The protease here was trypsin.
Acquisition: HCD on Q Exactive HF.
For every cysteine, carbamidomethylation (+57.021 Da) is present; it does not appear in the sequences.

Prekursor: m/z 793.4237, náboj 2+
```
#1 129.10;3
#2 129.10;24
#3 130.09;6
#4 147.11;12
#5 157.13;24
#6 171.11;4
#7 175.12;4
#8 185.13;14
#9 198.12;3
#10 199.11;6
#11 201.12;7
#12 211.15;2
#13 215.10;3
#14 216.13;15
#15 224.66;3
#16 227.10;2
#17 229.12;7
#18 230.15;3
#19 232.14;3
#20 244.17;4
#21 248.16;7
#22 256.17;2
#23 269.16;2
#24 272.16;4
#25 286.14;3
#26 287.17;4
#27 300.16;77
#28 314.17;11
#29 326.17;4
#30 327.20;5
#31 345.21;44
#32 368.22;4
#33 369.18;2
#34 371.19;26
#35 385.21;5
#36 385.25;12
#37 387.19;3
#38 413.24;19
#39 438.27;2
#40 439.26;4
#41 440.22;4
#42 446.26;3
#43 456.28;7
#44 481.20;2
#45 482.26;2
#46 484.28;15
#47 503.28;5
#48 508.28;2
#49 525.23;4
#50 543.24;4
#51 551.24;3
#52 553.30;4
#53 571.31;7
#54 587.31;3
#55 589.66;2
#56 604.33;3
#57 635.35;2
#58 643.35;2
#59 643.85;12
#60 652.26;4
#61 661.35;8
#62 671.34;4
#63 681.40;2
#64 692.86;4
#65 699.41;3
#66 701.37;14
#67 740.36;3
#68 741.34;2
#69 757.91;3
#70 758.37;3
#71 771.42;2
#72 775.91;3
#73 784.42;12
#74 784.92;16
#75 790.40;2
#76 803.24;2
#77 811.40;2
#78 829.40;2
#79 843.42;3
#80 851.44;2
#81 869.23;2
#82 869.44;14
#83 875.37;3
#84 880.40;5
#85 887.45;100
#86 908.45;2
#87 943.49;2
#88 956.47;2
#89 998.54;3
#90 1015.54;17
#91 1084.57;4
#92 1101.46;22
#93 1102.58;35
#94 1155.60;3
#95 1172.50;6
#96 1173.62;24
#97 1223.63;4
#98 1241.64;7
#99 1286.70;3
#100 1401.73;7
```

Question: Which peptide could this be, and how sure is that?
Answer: ALDLASKPEGTGTPTK
ID confidence: 0.99

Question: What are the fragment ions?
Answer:
- y1, 147.11
- y2, 248.16
- y3, 345.21
- y4, 446.26
- y5, 503.28
- y6, 604.33
- y7, 661.35
- y8, 790.40
- y9, 887.45
- y10, 1015.54
- y10^2, 508.28
- y11, 1102.58
- y12, 1173.62
- y12^2, 587.31
- y13, 1286.70
- y13^2, 643.85
- y14, 1401.73
- y14^2, 701.37
- y15^2, 757.91
- b2, 185.13
- b3, 300.16
- b4, 413.24
- b5, 484.28
- b6, 571.31
- b7, 699.41
- b13, 1241.64
- y1-18, 129.10
- y1-17, 130.09
- y2-18, 230.15
- y3-18, 327.20
- y7-18, 643.35
- y8-17^2, 387.19
- y9-18, 869.44
- y11-18, 1084.57
- y12-18, 1155.60
- b6-18, 553.30
- b7-18, 681.40
- b13-18, 1223.63
- a2, 157.13
- a3, 272.16
- a4, 385.25
- a5, 456.28
- precursor-18^2, 784.42
- internal TP-28, 171.11
- internal SK-18, 198.12
- internal TP, 199.11
- internal LD-28, 201.12
- internal SK, 216.13
- internal PE, 227.10
- internal LD, 229.12
- internal ASK-18, 269.16
- internal ASK, 287.17
- internal PEGTGT, 543.24
- precursor-18^2 isotope, 784.92
Likely co-fragmented peptide: VDVVAPEQCPEEGR (2+), giving y1 175.12, b2 215.10, y2 232.14, b3 314.17, y7 875.37, y9 1101.46, y10 1172.50